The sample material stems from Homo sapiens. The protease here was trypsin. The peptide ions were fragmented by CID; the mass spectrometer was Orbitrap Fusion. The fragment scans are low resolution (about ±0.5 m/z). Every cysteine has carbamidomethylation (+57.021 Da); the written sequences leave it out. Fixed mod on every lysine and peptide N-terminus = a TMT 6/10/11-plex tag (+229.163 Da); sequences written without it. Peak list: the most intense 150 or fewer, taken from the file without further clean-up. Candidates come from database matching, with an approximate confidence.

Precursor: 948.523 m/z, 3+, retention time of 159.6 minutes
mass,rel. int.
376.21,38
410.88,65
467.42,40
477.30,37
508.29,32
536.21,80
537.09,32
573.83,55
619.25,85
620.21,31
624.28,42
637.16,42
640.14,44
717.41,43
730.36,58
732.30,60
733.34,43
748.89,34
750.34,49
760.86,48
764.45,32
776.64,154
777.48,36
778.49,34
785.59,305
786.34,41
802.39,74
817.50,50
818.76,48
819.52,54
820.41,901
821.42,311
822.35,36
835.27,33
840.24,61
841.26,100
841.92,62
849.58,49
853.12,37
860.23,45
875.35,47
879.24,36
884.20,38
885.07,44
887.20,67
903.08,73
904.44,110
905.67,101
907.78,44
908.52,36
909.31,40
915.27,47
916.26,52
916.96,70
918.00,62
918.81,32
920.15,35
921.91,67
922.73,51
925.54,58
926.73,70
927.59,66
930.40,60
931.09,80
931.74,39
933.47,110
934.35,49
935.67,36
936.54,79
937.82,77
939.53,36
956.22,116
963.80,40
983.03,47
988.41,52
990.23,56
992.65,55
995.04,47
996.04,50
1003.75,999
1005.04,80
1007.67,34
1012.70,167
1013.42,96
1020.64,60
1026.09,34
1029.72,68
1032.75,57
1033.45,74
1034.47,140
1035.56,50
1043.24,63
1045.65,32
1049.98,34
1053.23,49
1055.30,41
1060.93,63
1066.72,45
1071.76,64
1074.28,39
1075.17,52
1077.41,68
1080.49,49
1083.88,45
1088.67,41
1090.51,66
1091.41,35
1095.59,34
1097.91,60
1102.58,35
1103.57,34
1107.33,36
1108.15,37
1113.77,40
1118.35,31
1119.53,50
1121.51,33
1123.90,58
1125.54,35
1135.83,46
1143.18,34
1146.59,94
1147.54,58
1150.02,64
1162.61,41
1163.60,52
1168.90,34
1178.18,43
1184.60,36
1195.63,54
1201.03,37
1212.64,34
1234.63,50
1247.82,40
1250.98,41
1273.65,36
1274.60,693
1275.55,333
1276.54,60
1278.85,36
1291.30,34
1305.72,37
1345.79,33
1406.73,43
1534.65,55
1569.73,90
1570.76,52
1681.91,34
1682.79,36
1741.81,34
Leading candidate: VTNSVSSELQPYFQTLPVM[Oxidation]TK
Chance of being right: 0.90
Molecular formula: C122[13C]8H209N27[15N]2O39S; Share of listed intensity explained: 48%; Bond coverage: 13 of 20; Protein: Bactericidal permeability-increasing protein (BPI, P17213); Protein positions: 209-229; Measured neutral mass: 2842.547 Da
Annotation: 1003.75 is b16-H2O++; 820.41 is y5; 1274.60 is b10; 1275.55 is b10 13C; 821.42 is y5 13C; 785.59 is y11++; 1012.70 is b16++; 776.64 is y11-H2O++; 1034.47 is y7; 956.22 is b15++; 933.47 is y6; 904.44 is b7; 841.26 is b13++; 1146.59 is b9; 1569.73 is y11; 1005.04 is y15-H2O++; 802.39 is y5-H2O; 1033.45 is b8; 730.36 is b5; 1147.54 is b9 13C; 1534.65 is b12; 1570.76 is y11 13C; 1035.56 is y7 13C; 934.35 is y6 13C; 624.28 is y3; 1162.61 is y8; 376.21 is y1; 477.30 is y2